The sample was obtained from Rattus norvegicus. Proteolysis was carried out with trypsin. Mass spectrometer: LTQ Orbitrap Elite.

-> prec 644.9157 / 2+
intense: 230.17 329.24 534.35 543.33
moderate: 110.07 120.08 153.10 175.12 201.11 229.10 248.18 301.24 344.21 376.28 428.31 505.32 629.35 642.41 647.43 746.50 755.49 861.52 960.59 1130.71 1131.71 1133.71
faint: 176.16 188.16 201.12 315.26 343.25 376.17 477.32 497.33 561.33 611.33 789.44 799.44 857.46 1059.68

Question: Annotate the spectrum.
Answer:
cleaved tag: 230.17
a1: 301.24
b1: 329.24
y1: 376.28
b2: 428.31
y2: 477.32
y3: 534.35
b3: 543.33
b4: 642.41
y4: 647.43
y5: 746.50
b5: 755.49
y6: 861.52
y7: 960.59

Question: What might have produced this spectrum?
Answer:
1. (tmt)-VVDVIGTK(tmt)	99%

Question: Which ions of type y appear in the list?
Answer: y1, y2, y3, y4, y5, y6 and y7.

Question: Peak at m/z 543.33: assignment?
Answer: That's b3 at m/z 543.33, in other words the first 3 residues (VVD), charge 1+.